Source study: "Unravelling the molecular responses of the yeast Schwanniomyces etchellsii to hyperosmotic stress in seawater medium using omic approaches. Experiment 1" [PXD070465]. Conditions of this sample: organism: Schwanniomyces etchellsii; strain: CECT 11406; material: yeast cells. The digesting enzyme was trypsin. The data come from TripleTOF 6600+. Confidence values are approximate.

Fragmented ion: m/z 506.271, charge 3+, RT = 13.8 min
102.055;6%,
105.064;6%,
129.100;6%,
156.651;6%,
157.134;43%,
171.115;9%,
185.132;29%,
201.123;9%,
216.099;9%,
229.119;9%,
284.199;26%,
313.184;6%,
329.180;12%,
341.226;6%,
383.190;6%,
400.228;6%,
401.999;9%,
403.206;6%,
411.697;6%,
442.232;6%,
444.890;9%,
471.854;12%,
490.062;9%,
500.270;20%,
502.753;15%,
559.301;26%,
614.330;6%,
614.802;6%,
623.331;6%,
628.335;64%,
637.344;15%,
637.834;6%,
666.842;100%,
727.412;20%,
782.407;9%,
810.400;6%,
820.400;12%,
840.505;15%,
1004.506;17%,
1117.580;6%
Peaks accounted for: 820.400 y7; 1004.506 y9; 502.753 y9^2+; 1117.580 y10; 559.301 y10^2+; 623.331 y11^2+; 666.842 y12^2+; 185.132 b2; 400.228 b4; 614.330 y11-18^2+; 614.802 y11-17^2+; 383.190 b4-17; 157.134 a2; 500.270 parent-18^3+; 201.123 LS internal; 216.099 SQ internal; 229.119 ID internal; 102.055 E immonium
Best candidate: ALSQLAIDSEEKGR (confidence 0.90)
PTMs: none
Theoretical neutral mass: 1515.7893 Da
Intensity explained: 56%
Bonds covered: 5 of 13
Measured neutral mass: 1515.791 Da